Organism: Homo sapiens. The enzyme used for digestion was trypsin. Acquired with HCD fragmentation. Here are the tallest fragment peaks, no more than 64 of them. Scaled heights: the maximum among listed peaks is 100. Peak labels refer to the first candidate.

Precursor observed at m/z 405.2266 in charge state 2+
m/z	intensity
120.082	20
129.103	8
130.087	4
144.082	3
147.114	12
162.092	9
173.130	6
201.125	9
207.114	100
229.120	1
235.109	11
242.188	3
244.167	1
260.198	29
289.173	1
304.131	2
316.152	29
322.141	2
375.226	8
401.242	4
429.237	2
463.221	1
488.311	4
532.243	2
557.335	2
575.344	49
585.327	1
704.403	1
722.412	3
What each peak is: y1+ (147.11) | y2+ (260.20) | y3+ (375.23) | y4+ (488.31) | y5+ (575.34) | y6+ (722.41) | b2+ (235.11) | b3+ (322.14) | y1-H2O+ (129.10) | y1-NH3+ (130.09) | y2-H2O+ (242.19) | y5-H2O+ (557.34) | y6-H2O+ (704.40) | b3-H2O+ (304.13) | b5-H2O+ (532.24) | a2+ (207.11) | int(SL-CO) (173.13) | int(SL) (201.13) | int(LD) (229.12) | int(SLD) (316.15) | int(SLDI) (429.24) | int(FSLD) (463.22) | F immonium (120.08)
Candidates:
  SFSLDIK (99%)
Modifications: none; Elemental formula: C37H60N8O12; Calculated mass: 808.4331 Da; Order not fixed by the main ion series: none